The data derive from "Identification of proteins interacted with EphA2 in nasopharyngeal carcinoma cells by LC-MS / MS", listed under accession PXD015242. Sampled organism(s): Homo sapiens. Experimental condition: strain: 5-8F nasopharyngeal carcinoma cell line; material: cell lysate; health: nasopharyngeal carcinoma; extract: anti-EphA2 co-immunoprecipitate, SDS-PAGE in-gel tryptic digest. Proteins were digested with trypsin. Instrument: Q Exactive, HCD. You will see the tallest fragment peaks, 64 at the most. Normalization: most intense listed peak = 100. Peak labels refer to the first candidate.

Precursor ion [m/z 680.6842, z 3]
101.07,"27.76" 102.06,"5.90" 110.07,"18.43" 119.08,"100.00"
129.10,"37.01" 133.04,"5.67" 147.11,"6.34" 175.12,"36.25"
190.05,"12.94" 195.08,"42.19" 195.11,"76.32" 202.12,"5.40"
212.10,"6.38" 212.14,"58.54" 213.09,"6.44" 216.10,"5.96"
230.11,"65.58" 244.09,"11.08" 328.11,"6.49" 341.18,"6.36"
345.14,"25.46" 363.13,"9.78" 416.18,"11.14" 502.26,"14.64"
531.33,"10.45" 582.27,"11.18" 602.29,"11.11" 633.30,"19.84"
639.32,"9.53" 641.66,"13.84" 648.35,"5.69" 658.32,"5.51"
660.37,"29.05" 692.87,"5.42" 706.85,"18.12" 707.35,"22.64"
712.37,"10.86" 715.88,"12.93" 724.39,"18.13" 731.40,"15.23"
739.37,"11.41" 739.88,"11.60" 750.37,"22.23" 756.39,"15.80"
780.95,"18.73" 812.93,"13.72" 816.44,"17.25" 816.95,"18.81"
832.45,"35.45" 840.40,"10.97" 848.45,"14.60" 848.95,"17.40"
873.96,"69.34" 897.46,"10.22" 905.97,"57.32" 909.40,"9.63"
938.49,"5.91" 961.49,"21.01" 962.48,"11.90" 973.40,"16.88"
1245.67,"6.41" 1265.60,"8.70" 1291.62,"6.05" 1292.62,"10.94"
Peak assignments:
immonium Q: 101.07
immonium H: 110.07
y(1)-H2O: 129.10
y(1): 147.11
a(2): 202.12
b(2)-H2O: 212.10
b(2)-NH3: 213.09
b(2): 230.11
b(3)-NH3: 328.11
b(3): 345.14
b(4): 416.18
y(5)-CH4SO: 502.26
y(6)-CH4SO: 639.32
b(12)-H2O^2: 660.37
y(13)-CH4SO^2: 724.39
y(13)^2: 756.39
y(14)^2: 812.93
y(15)^2: 848.45
y(15)^2 isotope: 848.95
b(16)^2: 873.96
y(8)-H2O: 897.46
y(16)^2: 905.97
y(17)-NH3^2: 961.49
Call: TQDALQQRPSVLHNTGM[+15.9949]K
Confidence: probable
Chemical formula: C84H142N28O29S | Theoretical neutral mass: 2039.0218 Da | Precursor mass error: +4.4 ppm | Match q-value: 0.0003 | Taxon: Homo sapiens | Neutral mass: 2039.031 Da